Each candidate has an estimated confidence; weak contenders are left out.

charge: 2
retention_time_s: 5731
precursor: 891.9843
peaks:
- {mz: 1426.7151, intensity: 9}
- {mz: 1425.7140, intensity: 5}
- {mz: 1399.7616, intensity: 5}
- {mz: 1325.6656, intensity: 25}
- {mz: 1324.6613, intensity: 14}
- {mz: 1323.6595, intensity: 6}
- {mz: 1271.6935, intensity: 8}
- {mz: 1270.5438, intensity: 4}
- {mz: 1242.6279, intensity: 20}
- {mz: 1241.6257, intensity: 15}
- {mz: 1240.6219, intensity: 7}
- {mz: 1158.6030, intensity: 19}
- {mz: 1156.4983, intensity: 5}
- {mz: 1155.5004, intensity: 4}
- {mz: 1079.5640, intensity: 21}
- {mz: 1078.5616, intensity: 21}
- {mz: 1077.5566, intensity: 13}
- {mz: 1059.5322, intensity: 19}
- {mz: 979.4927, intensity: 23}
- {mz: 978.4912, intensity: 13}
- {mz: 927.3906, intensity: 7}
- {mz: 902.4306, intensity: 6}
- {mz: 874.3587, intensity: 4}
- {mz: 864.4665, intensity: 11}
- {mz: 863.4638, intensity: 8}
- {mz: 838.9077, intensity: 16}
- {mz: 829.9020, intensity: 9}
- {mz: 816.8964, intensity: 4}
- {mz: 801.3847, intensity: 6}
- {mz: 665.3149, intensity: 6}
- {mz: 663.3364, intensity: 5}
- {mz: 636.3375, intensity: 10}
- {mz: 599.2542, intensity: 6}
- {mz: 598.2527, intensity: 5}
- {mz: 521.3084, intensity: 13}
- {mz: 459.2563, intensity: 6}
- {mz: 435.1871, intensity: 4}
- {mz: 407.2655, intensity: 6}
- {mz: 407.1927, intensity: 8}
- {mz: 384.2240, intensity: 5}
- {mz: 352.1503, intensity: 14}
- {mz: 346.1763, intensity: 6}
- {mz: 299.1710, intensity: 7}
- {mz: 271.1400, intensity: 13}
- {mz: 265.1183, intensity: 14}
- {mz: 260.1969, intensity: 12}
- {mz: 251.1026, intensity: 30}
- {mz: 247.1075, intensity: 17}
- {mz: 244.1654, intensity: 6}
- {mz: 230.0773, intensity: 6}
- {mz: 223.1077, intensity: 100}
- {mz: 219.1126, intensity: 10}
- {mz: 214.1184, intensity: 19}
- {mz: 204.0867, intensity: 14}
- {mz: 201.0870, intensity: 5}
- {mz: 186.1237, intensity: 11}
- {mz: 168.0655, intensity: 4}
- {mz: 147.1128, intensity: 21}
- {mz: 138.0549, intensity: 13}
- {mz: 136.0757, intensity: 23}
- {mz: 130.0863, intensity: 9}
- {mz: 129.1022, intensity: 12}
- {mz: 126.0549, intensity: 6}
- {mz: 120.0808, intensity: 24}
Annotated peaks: 147.1128 = y1 +K, 244.1654 = y2 +P, 459.2563 = y4 +TN, 1059.5322 = y10, 1158.6030 = y11 +V, 1271.6935 = y12 +I, 214.1184 = b2 +NV, 271.1400 = b3 +G, 384.2240 = b4 +I, 129.1022 = y1-H2O, 130.0863 = y1-NH3, 186.1237 = a2
Candidates, best first:
  NVGIQIVGDDLTVTNPK (prob. 0.99)
Elemental formula: C77H131N21O27 | Calculated mass: 1781.9523 Da | Precursor error: +1.0 ppm | Cleavages seen: 9 of 16

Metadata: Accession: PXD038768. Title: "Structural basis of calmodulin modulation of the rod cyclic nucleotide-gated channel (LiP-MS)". Source species: Bos taurus. Recorded for this sample: material: rod outer segment membranes. Digestion enzyme: trypsin. Precursors were fragmented using HCD; instrument: Orbitrap Exploris 480.